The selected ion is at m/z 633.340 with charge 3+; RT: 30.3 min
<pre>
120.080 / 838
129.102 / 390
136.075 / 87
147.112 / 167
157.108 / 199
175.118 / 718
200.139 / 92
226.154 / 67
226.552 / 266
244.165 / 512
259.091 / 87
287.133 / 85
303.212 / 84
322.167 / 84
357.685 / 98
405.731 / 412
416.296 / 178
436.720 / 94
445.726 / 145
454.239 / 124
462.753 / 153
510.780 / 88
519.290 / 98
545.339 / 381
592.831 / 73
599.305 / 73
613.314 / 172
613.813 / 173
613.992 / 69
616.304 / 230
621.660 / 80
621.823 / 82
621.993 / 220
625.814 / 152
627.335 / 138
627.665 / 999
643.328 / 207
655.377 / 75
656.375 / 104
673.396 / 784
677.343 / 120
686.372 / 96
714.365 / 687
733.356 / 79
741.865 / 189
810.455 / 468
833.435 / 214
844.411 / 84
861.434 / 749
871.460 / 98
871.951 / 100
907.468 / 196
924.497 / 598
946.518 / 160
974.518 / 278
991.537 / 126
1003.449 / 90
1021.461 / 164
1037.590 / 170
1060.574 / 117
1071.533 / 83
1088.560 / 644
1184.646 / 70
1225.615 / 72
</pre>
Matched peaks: 175.118 [y1], 303.212 [y2], 416.296 [y3], 545.339 [y4], 673.396 [y5], 810.455 [y6], 405.731 [y6^2+], 924.497 [y7], 462.753 [y7^2+], 1037.590 [y8], 519.290 [y8^2+], 1184.646 [y9], 592.831 [y9^2+], 871.460 [y15^2+], 643.328 [b6], 322.167 [b6^2+], 714.365 [b7], 357.685 [b7^2+], 861.434 [b8], 974.518 [b9], 1088.560 [b10], 1225.615 [b11], 613.314 [b11^2+], 677.343 [b12^2+], 741.865 [b13^2+], 157.108 [y1-H2O], 200.139 [y3-NH3^2+], 656.375 [y5-NH3], 907.468 [y7-NH3], 454.239 [y7-NH3^2+], 510.780 [y8-NH3^2+], 844.411 [b8-NH3], 1071.533 [b10-NH3], 733.356 [b13-NH3^2+], 686.372 [a7], 833.435 [a8], 946.518 [a9], 627.335 [parent-H2O^3+], 627.665 [parent-NH3^3+], 120.080 [imm. F], 613.813 [b11^2+ M+1]
What it could be:
#1 RPFANGAFLNHQEIKR, probability 99%
PTMs: none
Molecular formula: C85H132N28O22
Intensity explained: 76%
Bond coverage: 11 of 15
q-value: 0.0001
Species: Fervidobacterium pennivorans
Precursor neutral mass: 1896.998 Da
Order taken from the database: P2-G6

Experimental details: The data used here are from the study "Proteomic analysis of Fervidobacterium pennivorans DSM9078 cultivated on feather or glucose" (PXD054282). organism=Fervidobacterium pennivorans DSM 9078. Experimental condition: strain: DSM 9078; genome: CP003260. The enzyme used for digestion was trypsin. These spectra were measured on Orbitrap Exploris 480.